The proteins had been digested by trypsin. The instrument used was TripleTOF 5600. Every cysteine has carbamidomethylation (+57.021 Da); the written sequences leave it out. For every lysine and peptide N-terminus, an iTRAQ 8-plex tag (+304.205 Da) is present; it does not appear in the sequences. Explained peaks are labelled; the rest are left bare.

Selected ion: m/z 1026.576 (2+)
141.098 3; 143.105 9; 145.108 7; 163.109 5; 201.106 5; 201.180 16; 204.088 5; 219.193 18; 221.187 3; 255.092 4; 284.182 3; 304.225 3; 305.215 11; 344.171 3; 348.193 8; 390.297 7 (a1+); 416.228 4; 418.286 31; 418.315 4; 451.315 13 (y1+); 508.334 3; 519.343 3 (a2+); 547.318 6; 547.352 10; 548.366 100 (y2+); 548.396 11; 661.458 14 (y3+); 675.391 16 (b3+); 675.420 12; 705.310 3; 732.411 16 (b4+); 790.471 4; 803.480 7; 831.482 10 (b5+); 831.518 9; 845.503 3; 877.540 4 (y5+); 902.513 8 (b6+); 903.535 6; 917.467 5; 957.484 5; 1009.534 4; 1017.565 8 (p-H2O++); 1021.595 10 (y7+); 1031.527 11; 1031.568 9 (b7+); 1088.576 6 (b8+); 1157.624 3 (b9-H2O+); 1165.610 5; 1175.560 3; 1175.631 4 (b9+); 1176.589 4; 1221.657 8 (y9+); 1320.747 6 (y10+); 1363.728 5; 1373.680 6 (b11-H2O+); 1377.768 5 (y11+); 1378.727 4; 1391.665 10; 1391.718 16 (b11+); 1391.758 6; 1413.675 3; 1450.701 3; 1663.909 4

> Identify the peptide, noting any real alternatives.
- IEQGVAEGSSEIPK (almost certain)